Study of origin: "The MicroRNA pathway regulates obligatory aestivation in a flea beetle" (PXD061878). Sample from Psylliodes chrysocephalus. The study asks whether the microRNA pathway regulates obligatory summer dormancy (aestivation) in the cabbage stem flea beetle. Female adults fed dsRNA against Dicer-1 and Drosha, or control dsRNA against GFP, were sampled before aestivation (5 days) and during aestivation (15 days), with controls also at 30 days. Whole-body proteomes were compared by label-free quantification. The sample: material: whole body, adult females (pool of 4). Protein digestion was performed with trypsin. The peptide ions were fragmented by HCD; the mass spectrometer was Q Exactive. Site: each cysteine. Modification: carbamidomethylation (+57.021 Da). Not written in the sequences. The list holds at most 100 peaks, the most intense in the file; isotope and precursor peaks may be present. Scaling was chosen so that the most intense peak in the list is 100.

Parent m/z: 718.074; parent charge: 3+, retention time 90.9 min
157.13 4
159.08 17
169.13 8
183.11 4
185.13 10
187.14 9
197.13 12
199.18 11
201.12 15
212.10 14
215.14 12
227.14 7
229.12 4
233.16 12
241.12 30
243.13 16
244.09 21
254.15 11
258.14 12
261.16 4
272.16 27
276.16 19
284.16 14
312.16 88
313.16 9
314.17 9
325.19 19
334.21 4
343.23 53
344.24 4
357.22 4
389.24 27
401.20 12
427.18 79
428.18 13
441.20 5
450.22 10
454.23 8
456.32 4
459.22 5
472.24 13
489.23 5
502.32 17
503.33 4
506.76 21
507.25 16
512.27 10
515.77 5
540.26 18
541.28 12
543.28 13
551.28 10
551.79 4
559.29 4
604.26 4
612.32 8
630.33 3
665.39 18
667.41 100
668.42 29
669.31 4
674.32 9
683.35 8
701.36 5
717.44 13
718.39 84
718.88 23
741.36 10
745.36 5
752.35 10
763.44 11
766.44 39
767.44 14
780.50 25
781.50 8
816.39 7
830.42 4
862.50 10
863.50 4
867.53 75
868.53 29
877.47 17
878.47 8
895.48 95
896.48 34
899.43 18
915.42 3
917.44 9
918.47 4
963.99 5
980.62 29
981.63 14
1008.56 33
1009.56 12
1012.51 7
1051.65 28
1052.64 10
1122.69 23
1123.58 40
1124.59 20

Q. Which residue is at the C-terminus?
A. K, lysine.

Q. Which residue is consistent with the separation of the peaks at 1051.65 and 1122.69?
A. Between the peaks lies a gap of 71.04, matching alanine (A), for which the residue mass is 71.04.

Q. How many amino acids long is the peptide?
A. It has 22 residues.

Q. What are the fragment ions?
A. 343.23 [y_3+ +PVK] | 456.32 [y_4+ +L] | 667.41 [y_6+ +PN] | 334.21 [y_6++] | 780.50 [y_7+ +L] | 867.53 [y_8+ +S] | 980.62 [y_9+ +I] | 1051.65 [y_10+ +A] | 1122.69 [y_11+ +A] | 665.39 [y_20+++] | 159.08 [b_2+ +SA] | 272.16 [b_3+ +L] | 401.20 [b_4+ +E] | 472.24 [b_5+ +A] | 543.28 [b_6+ +A] | 674.32 [b_7+ +M] | 745.36 [b_8+ +A] | 816.39 [b_9+ +A] | 917.44 [b_10+ +T] | 254.15 [b_3-H2O+] | 454.23 [b_5-H2O+] | 899.43 [b_10-H2O+] | 1012.51 [b_11-H2O+] | 314.17 [internal ALE] | 325.19 [internal LPN] | 357.22 [internal AATL] | 344.24 [y_3+ iso1] | 668.42 [y_6+ iso1] | 781.50 [y_7+ iso1] | 868.53 [y_8+ iso1] | 981.63 [y_9+ iso1]

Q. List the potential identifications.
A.
1. SALEAAMAATLAAISLPNLPVK [99%]